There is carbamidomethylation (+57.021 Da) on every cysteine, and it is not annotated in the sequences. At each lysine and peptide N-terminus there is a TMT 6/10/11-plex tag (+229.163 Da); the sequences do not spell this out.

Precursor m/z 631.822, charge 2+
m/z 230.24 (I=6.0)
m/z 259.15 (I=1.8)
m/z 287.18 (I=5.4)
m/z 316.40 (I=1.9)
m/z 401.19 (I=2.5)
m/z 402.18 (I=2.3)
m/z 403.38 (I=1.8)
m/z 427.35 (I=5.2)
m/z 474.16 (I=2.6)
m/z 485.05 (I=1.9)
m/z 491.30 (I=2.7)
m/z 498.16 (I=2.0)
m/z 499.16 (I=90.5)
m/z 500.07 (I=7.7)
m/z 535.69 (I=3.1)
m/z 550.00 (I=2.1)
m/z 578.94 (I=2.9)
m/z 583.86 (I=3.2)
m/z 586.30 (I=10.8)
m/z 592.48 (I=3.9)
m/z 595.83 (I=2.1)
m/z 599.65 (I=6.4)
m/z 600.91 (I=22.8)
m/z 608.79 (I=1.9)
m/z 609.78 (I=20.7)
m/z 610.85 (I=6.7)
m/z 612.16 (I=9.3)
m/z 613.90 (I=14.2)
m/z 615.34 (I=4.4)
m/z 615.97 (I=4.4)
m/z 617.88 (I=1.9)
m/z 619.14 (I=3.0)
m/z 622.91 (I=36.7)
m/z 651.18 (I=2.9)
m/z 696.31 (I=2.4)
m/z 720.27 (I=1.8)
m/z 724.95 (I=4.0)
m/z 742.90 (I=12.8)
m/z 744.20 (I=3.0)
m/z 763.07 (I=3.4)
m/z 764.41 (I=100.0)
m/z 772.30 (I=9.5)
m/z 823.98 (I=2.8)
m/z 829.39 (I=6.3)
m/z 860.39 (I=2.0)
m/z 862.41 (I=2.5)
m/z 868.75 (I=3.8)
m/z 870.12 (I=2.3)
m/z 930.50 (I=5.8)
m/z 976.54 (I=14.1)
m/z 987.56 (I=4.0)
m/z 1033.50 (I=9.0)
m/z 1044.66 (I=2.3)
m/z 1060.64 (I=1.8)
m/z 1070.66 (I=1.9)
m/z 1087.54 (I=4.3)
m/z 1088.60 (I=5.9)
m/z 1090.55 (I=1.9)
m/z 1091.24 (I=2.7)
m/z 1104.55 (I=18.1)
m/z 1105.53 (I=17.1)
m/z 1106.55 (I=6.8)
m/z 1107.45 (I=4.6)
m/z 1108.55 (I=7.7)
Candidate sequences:
- GPDICGTGTR | high
Mods: only the fixed ones
Formula: C48[13C]4H88N15[15N]O18S
Monoisotopic mass: 1261.6288 Da
Source protein: Calnexin 1 (PAPYR_8154, A0ABQ8UFE8)
Protein positions: 172-181
Protein's organism: Paratrimastix pyriformis
Measured neutral mass: 1261.629 Da
Stretches of unproven order: P2-D3
Fragment assignments: 287.18 b1; 474.16 y5-NH3; 491.30 y5; 499.16 b3; 500.07 b3 M+1; 612.16 b4; 622.91 p-H2O++; 651.18 y6; 764.41 y7; 772.30 b5; 829.39 b6; 862.41 y8-NH3; 930.50 b7; 976.54 y9; 987.56 b8; 1088.60 b9

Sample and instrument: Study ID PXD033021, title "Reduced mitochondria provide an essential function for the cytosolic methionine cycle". The sample was taken from Paratrimastix pyriformis. Recorded for this sample: material: cells; tmt channels: differential centrifugation subcellular fractions (LOPIT). Enzymatic digestion was performed using trypsin. Instrument: Orbitrap Fusion; fragmentation: CID. Fragments were measured at unit resolution, so match them within 0.5 m/z.